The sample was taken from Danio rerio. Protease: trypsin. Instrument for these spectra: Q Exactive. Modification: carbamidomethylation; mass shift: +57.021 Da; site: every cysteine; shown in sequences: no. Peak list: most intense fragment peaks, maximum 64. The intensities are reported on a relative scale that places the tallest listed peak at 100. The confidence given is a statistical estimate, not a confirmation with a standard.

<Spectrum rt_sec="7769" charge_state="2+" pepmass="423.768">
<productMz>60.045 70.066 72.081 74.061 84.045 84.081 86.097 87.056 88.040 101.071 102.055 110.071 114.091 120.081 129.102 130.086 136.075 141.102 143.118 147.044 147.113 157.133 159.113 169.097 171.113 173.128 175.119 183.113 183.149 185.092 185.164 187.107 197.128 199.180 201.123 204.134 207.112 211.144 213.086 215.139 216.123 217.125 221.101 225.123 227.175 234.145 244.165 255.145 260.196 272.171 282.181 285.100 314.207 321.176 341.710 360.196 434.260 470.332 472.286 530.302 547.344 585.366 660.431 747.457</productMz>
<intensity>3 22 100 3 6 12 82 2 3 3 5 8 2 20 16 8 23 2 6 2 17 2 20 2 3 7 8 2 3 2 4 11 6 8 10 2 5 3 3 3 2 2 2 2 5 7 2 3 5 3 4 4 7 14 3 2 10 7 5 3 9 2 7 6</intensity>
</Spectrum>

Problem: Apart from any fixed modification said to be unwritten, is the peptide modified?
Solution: No, none.

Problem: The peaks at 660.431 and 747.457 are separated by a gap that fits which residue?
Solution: The spacing comes out at 87.026. That corresponds to serine (S), residue mass 87.032.

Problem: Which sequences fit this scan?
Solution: VSLLLSSK
Estimated confidence: almost certain, 99%
Close rivals: none in contention

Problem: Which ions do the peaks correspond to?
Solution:
* 72.081 = imm(V)
* 86.097 = imm(L/I)
* 159.113 = a2
* 147.113 = y1
* 129.102 = y1-H2O
* 321.176 = y3
* 84.081 = imm(K-NH3)
* 187.107 = b2
* 434.260 = y4
* 201.123 = SL internal
* 547.344 = y5
* 199.180 = LL-CO internal
* 130.086 = y1-NH3
* 660.431 = y6
* 173.128 = SL-CO internal
* 234.145 = y2
* 314.207 = SLL internal
* 747.457 = y7
* 227.175 = LL internal
* 282.181 = b3-H2O
* 60.045 = imm(S)
* 183.113 = SL-H2O internal
* 169.097 = b2-H2O

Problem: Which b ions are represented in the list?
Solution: b2.